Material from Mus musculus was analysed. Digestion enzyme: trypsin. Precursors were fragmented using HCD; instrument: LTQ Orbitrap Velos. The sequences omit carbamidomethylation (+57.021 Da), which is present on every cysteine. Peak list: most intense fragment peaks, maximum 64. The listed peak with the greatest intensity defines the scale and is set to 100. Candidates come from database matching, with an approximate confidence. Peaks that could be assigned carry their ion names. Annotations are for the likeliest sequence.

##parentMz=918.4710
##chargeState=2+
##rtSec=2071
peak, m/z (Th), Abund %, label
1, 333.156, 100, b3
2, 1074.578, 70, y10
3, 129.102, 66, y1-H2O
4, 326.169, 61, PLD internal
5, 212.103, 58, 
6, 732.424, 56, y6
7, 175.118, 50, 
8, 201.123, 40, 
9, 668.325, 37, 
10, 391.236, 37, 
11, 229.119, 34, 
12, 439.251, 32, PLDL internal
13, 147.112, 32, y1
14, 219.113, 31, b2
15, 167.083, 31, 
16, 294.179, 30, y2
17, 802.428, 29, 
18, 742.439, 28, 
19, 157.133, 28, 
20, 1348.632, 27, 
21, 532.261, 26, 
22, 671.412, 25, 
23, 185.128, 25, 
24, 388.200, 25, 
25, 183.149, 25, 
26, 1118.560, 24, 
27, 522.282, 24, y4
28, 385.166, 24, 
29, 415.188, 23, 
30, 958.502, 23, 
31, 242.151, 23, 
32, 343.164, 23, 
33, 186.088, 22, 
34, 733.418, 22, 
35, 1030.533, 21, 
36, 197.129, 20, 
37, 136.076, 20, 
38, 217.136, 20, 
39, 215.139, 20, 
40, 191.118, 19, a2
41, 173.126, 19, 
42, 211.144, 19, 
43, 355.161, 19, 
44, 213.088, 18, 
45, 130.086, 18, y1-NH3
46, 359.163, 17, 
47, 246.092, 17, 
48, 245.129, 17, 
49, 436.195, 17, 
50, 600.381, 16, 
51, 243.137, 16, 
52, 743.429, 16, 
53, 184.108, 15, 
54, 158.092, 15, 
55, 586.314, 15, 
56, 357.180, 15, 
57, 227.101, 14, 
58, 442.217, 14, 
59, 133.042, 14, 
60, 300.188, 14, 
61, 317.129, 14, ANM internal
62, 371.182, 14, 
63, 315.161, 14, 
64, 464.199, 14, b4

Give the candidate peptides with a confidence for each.
FANMLGQPGSTPLDLFK
Estimated confidence: almost certain
Also possible: none found

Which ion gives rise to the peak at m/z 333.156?
mz=333.156; ion=b3; description=the first 3 residues (FAN), charge 1+

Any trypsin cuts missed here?
No, none.